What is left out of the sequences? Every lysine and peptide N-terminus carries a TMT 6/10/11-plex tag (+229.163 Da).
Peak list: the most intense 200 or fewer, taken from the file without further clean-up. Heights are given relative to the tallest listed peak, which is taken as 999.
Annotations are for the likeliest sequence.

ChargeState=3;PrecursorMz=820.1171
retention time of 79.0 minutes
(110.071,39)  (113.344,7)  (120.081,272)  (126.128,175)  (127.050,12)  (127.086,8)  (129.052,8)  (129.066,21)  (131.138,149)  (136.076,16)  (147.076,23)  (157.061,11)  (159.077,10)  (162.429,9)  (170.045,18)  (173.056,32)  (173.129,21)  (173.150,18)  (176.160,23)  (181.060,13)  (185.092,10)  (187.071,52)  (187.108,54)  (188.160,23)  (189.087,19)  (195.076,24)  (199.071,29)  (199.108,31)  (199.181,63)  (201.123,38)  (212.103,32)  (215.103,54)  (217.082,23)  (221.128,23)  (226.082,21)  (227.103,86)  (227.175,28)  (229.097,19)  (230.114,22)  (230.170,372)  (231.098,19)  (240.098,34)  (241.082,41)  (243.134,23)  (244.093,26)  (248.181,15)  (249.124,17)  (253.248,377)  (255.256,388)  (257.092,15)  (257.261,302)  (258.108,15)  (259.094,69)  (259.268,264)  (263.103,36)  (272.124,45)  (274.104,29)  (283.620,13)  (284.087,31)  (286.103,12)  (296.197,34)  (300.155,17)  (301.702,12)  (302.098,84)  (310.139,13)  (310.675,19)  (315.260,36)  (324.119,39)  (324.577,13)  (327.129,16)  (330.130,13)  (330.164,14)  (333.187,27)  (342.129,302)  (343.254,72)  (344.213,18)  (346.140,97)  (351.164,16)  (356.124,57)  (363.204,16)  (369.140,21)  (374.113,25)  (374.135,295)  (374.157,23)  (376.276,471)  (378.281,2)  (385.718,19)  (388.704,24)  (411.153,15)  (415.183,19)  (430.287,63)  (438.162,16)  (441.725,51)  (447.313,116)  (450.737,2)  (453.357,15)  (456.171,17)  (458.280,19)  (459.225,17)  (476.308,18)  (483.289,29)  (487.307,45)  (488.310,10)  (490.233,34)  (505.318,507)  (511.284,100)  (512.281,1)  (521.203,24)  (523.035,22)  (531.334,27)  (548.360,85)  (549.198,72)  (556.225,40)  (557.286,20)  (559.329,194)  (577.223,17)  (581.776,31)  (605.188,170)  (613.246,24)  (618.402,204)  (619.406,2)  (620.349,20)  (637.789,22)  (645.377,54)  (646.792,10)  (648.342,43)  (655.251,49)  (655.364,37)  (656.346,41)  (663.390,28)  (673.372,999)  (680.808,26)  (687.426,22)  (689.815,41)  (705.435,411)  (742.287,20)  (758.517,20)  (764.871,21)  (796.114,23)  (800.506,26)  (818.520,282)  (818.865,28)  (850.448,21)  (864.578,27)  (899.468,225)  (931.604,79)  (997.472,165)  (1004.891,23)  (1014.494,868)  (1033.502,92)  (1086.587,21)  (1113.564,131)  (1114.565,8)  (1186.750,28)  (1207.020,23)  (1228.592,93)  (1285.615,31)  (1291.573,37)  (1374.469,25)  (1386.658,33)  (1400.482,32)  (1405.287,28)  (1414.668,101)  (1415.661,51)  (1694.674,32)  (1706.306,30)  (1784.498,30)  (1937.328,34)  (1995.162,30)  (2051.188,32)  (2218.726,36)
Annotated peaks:
b4 673.372
b7 1014.494
y2 505.318
y1 376.276
y4 705.435
intact tag 230.170
int(PED) 342.129
b6 899.468
y3 618.402
b3 559.329
reporter ion 126.128
b7-NH3 997.472
reporter ion 131.138
b8 1113.564
b9 1228.592
int(PE) 227.103
int(DGE) 302.098
y6 931.604
b1 343.254
b2 430.287
int(LI-CO) 199.181
a4 645.377
int(DV-CO) 187.108
int(DV) 215.103
int(GE) 187.071
int(VDG) 272.124
y2-H2O 487.307
b4-NH3 656.346
int(PEDVD) 556.225
int(PED-H2O) 324.119
int(LS) 201.123
b4-H2O 655.364
a1 315.260
int(DG) 173.056
int(NP) 212.103
int(PE-CO) 199.108
b10 1285.615
int(DGE-H2O) 284.087
int(SE-H2O) 199.071
int(LI) 227.175
a3 531.334
y5-H2O 800.506
int(EN) 244.093
int(PEDVDG) 613.246
int(SE) 217.082
int(EL) 243.134
y4-H2O 687.426
int(LS-CO) 173.129
int(EN-H2O) 226.082
int(SE-CO) 189.087
int(DGEL) 415.183
y4-H2O++ 344.213
int(GEL) 300.155
int(NPED) 456.171
int(SIE) 330.164
int(DVD) 330.130
y2-H2O isotope 488.310
int(GE-CO) 159.077
b8 isotope 1114.565
y3 isotope 619.406
Best match: LSENPEDVDGELILSIEK
Assignment confidence: very high, 99%
Elemental formula: C102[13C]8H182N22[15N]2O38 | Mass error: +1.6 ppm | Share of listed intensity explained: 56% | Cleavages seen: 14 of 17 | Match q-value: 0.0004 | Precursor neutral mass: 2457.329 Da | Order not shown by the fragments: P5-E6, E11-L12

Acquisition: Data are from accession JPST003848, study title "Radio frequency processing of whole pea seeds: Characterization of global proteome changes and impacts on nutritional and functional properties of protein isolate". Source organism: Lathyrus oleraceus subsp. oleraceus. Sample conditions: material: seed protein isolate. The digesting enzyme was trypsin. Instrument | Q Exactive.